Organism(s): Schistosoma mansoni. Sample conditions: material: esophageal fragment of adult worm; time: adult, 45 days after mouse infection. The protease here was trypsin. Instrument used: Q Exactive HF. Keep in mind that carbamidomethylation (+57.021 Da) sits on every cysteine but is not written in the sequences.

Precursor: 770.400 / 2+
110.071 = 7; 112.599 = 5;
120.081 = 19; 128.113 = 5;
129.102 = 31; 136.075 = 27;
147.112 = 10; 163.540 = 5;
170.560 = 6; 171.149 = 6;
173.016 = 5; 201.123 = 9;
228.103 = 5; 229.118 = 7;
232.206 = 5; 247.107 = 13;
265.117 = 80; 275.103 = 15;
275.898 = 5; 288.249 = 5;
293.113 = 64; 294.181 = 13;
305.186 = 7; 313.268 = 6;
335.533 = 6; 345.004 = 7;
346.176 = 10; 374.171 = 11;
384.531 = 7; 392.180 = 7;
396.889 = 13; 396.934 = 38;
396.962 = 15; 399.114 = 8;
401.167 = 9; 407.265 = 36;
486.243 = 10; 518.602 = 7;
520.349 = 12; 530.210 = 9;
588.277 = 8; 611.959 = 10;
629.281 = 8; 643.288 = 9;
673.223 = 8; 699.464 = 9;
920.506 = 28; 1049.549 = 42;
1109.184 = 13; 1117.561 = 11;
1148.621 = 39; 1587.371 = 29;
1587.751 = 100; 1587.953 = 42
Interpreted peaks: {"y1": 147.11, "y2": 294.18, "y3": 407.27, "y4": 520.35, "y8": 920.51, "y9": 1049.55, "y10": 1148.62, "b2": 293.11, "b3": 392.18, "y1-H2O": 129.10, "b2-H2O": 275.10, "b3-H2O": 374.17, "a2": 265.12, "int VE-CO": 201.12, "int VE": 229.12, "int VEDG": 401.17, "imm F": 120.08, "imm Y": 136.08}
Potential peptides:
  EYVVEDGDIILFK (99%)
Modified residues: none | Formula: C72H110N14O23 | Calculated mass: 1538.7868 Da | Explained intensity: 50% | Source protein: Obg-like ATPase 1 (G4VSL7) | Location: 372-384 | Observed mass: 1538.785 Da | Order taken from the database: E1-Y2, D6-I9